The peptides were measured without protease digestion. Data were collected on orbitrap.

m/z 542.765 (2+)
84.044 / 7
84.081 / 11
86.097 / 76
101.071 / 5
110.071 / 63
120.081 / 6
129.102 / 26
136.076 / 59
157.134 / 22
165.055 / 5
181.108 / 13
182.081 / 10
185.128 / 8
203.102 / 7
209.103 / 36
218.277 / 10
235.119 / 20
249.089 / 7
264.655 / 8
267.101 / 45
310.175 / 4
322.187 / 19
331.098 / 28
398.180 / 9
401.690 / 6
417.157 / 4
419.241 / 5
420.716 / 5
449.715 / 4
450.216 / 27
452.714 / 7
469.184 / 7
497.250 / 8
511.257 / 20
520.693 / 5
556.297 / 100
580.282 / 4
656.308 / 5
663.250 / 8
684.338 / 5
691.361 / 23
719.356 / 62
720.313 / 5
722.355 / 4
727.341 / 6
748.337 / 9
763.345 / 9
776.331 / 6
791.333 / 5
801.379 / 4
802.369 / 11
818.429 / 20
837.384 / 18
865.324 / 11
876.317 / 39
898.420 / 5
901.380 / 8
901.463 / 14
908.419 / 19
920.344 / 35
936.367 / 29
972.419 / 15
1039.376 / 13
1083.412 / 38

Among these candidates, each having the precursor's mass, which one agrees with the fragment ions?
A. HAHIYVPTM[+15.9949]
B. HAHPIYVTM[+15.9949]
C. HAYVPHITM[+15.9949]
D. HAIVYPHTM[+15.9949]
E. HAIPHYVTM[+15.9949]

Option E: HAIPHYVTM[+15.9949].

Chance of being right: 99%
Annotated peaks: 267.101 -> y2, 763.345 -> y6, 209.103 -> b2, 322.187 -> b3, 419.241 -> b4, 556.297 -> b5, 719.356 -> b6, 818.429 -> b7, 203.102 -> y2-64, 249.089 -> y2-18, 901.463 -> b8-18, 181.108 -> a2, 157.134 -> internal AI-28, 185.128 -> internal AI, 235.119 -> internal PH, 398.180 -> internal PHY, 497.250 -> internal PHYV, 86.097 -> immonium L/I, 110.071 -> immonium H, 136.076 -> immonium Y